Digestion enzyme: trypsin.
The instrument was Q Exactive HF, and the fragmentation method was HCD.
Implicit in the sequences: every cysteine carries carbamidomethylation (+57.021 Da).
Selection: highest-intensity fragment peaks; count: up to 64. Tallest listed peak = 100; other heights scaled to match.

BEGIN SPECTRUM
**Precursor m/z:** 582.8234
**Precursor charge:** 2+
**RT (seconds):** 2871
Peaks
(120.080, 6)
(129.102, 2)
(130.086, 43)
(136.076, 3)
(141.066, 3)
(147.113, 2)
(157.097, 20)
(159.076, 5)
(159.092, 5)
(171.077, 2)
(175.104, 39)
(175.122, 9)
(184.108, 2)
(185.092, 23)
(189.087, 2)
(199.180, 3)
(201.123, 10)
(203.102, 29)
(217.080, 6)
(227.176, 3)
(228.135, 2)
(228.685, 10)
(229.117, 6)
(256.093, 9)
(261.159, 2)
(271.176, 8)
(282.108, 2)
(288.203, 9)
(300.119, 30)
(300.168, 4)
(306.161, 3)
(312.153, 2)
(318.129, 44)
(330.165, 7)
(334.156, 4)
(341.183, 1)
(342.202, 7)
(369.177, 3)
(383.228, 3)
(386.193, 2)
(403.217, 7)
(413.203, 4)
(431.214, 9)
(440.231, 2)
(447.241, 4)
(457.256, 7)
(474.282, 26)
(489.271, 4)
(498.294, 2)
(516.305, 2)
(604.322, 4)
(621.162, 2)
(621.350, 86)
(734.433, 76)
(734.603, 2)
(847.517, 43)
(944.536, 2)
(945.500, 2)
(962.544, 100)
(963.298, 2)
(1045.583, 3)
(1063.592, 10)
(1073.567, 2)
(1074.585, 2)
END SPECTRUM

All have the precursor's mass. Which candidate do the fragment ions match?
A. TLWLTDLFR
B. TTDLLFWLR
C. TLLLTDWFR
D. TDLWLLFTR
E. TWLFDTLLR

B, TTDLLFWLR.

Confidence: almost certain, 99%
Peak labels:
120.080  imm F
159.092  imm W
185.092  b2-H2O
189.087  int TD-CO
199.180  int LL-CO
201.123  int DL-CO
203.102  b2
217.080  int TD
227.176  int LL
229.117  int DL
261.159  int LF
271.176  y2-NH3
288.203  y2
300.119  b3-H2O
300.168  int WL
306.161  int FW-CO
312.153  int TDL-H2O
318.129  b3
330.165  int TDL
334.156  int FW
342.202  int DLL
403.217  a4
413.203  b4-H2O
431.214  b4
447.241  int LFW
457.256  y3-NH3
474.282  y3
489.271  int DLLF
604.322  y4-NH3
621.350  y4
734.433  y5
847.517  y6
944.536  y7-H2O
962.544  y7
1045.583  y8-H2O
1063.592  y8